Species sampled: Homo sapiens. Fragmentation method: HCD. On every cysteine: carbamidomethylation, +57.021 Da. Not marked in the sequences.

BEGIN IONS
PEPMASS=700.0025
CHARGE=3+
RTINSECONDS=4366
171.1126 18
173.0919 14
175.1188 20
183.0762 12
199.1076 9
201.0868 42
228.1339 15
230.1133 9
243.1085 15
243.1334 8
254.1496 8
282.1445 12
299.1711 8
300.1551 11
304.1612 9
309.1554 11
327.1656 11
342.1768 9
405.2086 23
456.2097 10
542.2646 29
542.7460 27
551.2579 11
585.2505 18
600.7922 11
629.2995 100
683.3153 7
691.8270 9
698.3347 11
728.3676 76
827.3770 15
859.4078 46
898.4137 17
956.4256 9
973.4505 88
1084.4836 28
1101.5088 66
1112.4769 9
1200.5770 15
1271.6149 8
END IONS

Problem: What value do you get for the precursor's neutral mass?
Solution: 2096.986 Da, i.e. (m/z − 1.00728) × 3.

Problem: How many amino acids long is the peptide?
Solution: The peptide has 18 residues.

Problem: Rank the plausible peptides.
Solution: PTQEELEAVQNMVSHTER
Est. probability: 99%
Alternatives: none

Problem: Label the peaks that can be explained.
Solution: 175.1188 y1, 304.1612 y2, 405.2086 y3, 542.2646 y4, 629.2995 y5, 728.3676 y6, 859.4078 y7, 973.4505 y8, 1101.5088 y9, 551.2579 y9^2, 1200.5770 y10, 600.7922 y10^2, 1271.6149 y11, 199.1076 b2, 327.1656 b3, 456.2097 b4, 585.2505 b5, 698.3347 b6, 827.3770 b7, 898.4137 b8, 956.4256 y8-NH3, 1084.4836 y9-NH3, 542.7460 y9-NH3^2, 691.8270 y12-H2O^2, 309.1554 b3-H2O, 171.1126 a2, 299.1711 a3, 173.0919 internal EA-CO, 183.0762 internal EA-H2O, 201.0868 internal EA, 228.1339 internal VQ, 230.1133 internal TQ, 243.1085 internal QN, 243.1334 internal EL, 282.1445 internal EAV-H2O, 300.1551 internal EAV, 342.1768 internal VQN